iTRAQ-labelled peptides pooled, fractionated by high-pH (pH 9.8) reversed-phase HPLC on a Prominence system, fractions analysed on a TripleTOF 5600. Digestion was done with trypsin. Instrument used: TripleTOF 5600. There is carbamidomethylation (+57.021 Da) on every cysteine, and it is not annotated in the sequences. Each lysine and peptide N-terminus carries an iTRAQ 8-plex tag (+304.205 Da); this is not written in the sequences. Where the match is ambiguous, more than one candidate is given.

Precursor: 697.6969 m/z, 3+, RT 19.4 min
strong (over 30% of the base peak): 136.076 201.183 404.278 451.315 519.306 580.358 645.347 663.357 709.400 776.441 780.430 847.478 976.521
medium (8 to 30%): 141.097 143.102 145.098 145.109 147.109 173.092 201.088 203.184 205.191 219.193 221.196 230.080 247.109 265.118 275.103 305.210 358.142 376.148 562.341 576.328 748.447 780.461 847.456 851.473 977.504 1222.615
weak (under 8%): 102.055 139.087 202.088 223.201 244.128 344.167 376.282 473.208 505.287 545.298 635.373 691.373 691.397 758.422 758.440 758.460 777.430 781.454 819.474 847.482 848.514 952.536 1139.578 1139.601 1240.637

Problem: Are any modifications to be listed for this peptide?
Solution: Yes - deamidation on N2.

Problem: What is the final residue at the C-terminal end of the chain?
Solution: Lysine, written K.

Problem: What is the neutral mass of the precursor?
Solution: 2090.069 Da, calculated as (m/z − 1.00728) × 3.

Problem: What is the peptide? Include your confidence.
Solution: VN[Deamidated]GSLAEYTAAEEK (confident)

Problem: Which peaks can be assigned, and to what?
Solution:
immonium E: 102.055
immonium Y: 136.076
int(TA-CO): 145.098
int(TA): 173.092
int(AE): 201.088
int(TAA): 244.128
int(YT-H2O): 247.109
int(YT): 265.118
tag ion: 305.210
a1: 376.282
b1: 404.278
y1: 451.315
b2: 519.306
y2-H2O: 562.341
b3: 576.328
y2: 580.358
b4-H2O: 645.347
b4: 663.357
y3-H2O: 691.397
y3: 709.400
a5: 748.447
b5-H2O: 758.440
b5: 776.441
y4: 780.430
b6: 847.482
y5: 851.473
b7: 976.521
b8: 1139.578
b9-H2O: 1222.615
b9: 1240.637

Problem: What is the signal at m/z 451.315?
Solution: The identity of the m/z 451.315 peak is y1: the last residue (K), charge 1+.

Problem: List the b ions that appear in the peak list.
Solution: b1, b2, b3, b4, b5, b6, b7, b8 and b9.

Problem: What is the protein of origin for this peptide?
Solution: Enoyl reductase (ER) domain-containing protein (Ahy_A06g029967, A0A445CUR8), residues 110 to 123; number of other genes with the same peptide: 1.

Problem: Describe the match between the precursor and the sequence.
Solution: We calculate m/z 697.7070, so the error is -14.5 ppm.